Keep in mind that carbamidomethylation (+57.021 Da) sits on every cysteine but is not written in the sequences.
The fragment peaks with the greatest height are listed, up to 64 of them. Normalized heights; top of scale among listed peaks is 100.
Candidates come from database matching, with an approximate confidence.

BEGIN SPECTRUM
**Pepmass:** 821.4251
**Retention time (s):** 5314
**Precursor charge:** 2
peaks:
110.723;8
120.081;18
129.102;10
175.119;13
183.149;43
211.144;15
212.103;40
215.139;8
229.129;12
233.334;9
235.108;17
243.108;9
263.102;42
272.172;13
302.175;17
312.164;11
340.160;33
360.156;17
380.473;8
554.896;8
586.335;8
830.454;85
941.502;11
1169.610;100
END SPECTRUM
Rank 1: DFPLPNQPFSNLPR, confident, 99%
Modifications: none
Chemical formula: C76H112N20O21
Theoretical neutral mass: 1640.8311 Da
Error: +2.8 ppm
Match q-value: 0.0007
Peak identities:
mz,ion
120.081,immonium F
175.119,y1
183.149,internal PL-28
211.144,internal PL
212.103,internal PN
235.108,a2
243.108,internal NQ
263.102,b2
272.172,y2
340.160,internal PNQ
360.156,b3
586.335,y5
830.454,y7
1169.610,y10

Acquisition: Organism of origin: Phaeodactylum tricornutum. Experimental condition: strain: Pt1 CCMP2561; material: cells; time: 7 days. Proteolytic enzyme: trypsin. Instrument used: Q Exactive HF. Fragmentation used: HCD.